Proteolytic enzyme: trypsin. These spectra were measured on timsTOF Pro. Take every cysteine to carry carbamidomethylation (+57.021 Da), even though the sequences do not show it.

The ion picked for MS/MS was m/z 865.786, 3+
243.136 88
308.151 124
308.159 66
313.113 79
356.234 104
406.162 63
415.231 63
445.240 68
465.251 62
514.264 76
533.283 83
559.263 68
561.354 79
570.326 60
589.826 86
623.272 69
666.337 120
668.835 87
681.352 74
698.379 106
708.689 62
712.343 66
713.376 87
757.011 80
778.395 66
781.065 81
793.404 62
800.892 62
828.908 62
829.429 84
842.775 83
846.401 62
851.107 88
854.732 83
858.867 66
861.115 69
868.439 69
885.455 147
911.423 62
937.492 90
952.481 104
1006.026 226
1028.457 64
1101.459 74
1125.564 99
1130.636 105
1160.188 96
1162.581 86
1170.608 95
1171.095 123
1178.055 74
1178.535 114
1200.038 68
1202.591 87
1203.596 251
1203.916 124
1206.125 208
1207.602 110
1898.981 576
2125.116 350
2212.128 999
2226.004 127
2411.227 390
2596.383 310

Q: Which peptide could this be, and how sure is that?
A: ALAQSNIQITFDDLKEFTSNAIR [0.99]

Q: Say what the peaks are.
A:
y8 937.492
y9++ 533.283
y10++ 589.826
y13++ 778.395
y14++ 828.908
y15++ 885.455
y17++ 1006.026
y18 2125.116
y19 2212.128
y20++ 1170.608
y21 2411.227
y21++ 1206.125
b7 698.379
b7-NH3 681.352
b22-NH3++ 1202.591